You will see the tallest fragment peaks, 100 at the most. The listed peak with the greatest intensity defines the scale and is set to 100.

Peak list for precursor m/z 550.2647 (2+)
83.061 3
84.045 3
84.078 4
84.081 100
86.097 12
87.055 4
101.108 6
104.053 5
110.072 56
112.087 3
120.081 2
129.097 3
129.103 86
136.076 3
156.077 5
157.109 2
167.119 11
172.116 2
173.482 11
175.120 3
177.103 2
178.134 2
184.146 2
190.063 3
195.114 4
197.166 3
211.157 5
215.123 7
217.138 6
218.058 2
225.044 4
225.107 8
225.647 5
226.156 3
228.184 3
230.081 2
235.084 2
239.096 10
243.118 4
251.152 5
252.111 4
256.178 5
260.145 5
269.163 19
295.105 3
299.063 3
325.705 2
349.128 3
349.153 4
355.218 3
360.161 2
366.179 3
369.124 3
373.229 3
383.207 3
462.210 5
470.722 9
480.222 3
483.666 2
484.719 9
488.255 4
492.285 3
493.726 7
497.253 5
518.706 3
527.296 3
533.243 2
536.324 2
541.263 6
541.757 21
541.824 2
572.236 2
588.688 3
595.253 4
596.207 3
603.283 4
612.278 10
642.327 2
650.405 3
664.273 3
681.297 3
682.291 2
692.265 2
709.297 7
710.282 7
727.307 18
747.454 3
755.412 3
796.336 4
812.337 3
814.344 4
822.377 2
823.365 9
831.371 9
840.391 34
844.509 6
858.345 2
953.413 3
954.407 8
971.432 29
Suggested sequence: KMLDDNNHL
Confidence in the match: high
Modified residues: none; Intensity explained: 57%; Bond coverage: 8 of 8; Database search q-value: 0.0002; Taxon: Homo sapiens; Residues whose order the peaks leave open: none
Assignments: imm. K-NH3 (84.081), imm. L/I (86.097), imm. N (87.055), a1 (101.108), imm. M (104.053), imm. H (110.072), int. DN (230.081), b2-NH3 (243.118), y2-H2O (251.152), int. NH (252.111), b2 (260.145), y2 (269.163), b3-H2O (355.218), int. MLD (360.161), y3-NH3 (366.179), b3 (373.229), y3 (383.207), y4-NH3 (480.222), b8++ (484.719), b4 (488.255), y4 (497.253), prec-H2O++ (541.263), prec-NH3++ (541.757), y5-NH3 (595.253), b5 (603.283), y5 (612.278), y6-H2O (709.297), y6-NH3 (710.282), y6 (727.307), b7-NH3 (814.344), y7-H2O (822.377), y7-NH3 (823.365), b7 (831.371), y7 (840.391), y8-H2O (953.413), y8-NH3 (954.407), y8 (971.432)

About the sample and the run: The sample comes from Homo sapiens. Take into account that no protease digestion was applied to these peptides. Fragmentation by HCD; spectra measured on Orbitrap Fusion.